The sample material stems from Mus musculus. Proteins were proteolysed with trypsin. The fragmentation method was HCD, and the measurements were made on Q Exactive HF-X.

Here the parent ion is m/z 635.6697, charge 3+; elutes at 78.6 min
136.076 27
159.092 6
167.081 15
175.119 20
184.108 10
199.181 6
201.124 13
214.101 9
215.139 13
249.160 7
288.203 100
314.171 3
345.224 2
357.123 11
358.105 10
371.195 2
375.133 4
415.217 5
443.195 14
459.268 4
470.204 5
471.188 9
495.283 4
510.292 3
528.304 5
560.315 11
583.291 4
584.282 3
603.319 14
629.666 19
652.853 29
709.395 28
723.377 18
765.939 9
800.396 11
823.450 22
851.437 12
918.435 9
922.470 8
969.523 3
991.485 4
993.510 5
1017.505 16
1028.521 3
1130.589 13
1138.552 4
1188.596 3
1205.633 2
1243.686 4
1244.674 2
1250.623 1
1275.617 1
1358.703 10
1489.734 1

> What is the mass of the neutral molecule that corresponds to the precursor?
The expression (m/z − 1.00728) × 3 evaluates to 1903.987 Da.

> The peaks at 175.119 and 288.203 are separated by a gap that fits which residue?
The gap is 113.084, which matches leucine or isoleucine (L/I), residue mass 113.084.

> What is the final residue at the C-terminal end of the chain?
Arginine, written R.

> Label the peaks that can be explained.
175.12: y1 +R, 288.20: y2 +I, 495.28: y8^2, 1205.63: y10 +SE, 603.32: y10^2, 652.85: y11^2 +V, 709.40: y12^2 +I, 765.94: y13^2 +I, 823.45: y14^2 +D, 375.13: b3 +QMD, 1188.60: y10-17, 357.12: b3-18, 358.11: b3-17, 470.20: b4-18, 471.19: b4-17, 583.29: b5-18, 800.40: b14-18^2, 629.67: precursor-18^3, 415.22: int. VSEV

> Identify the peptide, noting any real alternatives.
QMDIIVSEVSMIRDIR
Certainty: firm

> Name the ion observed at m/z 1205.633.
Assignment for m/z 1205.633: y10, i.e. the last 10 residues (SEVSMIRDIR), charge 1+.

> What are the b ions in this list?
b3.